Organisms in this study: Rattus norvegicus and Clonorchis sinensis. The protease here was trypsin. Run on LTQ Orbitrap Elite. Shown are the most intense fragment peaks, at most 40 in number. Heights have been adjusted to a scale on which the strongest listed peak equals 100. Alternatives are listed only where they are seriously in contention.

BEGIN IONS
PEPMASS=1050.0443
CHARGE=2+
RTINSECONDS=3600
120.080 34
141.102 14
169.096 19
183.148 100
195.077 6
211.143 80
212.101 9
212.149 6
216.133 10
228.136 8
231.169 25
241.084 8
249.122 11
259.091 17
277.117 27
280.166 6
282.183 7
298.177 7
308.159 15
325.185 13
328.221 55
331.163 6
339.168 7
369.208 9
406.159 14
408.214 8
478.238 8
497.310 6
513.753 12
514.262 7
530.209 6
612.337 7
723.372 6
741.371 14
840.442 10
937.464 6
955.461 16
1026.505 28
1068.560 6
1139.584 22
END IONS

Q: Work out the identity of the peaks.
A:
231.169 → y2
328.221 → y3
169.096 → b2
282.183 → b3
369.208 → b4
497.310 → b5
612.337 → b6
741.371 → b7
840.442 → b8
955.461 → b9
478.238 → b9++
1026.505 → b10
513.753 → b10++
1139.584 → b11
723.372 → b7-H2O
937.464 → b9-H2O
141.102 → a2
183.148 → PL-CO internal
211.143 → PL internal
212.101 → NP internal
216.133 → SK internal
249.122 → FE-CO internal
259.091 → EE internal
277.117 → FE internal
280.166 → PLS-H2O internal
298.177 → PLS internal
325.185 → LNP internal
406.159 → FEE internal
120.080 → imm(F)
212.149 → PL internal iso1

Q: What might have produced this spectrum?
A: APLSKDEVDALFEELNPLV
P(correct): 0.99

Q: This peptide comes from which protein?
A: Myoglobin (CSKR_112293, Q8T6J8, Clonorchis sinensis), residues 2 to 20.